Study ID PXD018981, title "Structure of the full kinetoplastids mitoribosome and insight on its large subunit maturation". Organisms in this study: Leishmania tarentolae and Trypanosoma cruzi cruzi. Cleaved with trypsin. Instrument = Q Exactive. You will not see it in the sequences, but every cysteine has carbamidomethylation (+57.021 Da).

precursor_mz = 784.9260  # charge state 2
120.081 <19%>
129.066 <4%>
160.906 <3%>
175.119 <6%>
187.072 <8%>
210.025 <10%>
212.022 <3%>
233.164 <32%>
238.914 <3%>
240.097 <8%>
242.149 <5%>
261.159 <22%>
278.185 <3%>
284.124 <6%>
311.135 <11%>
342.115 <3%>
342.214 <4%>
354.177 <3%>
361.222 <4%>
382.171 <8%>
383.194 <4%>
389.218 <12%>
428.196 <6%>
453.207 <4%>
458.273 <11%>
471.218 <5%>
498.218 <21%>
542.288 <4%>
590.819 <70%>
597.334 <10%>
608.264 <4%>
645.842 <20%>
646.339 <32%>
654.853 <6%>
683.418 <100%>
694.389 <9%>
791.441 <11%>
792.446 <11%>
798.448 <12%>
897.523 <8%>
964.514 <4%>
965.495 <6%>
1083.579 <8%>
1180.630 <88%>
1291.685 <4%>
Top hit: FLQPGEVDPKPVSR [0.99]
Modified residues: none; Error: +1.0 ppm; Explained intensity: 79%; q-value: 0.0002; Neutral mass: 1567.837 Da
Annotation:
m/z 120.081: imm(F)
m/z 175.119: y1
m/z 187.072: internal GE
m/z 233.164: a2
m/z 242.149: internal LQ
m/z 261.159: b2
m/z 284.124: internal PGE
m/z 361.222: y3
m/z 383.194: internal PGEV
m/z 389.218: b3
m/z 458.273: y4
m/z 498.218: internal PGEVD
m/z 542.288: y10^2
m/z 590.819: y11^2
m/z 645.842: b12-17^2
m/z 646.339: y12-17^2
m/z 654.853: y12^2
m/z 683.418: y6
m/z 798.448: y7
m/z 897.523: y8
m/z 1083.579: y10
m/z 1180.630: y11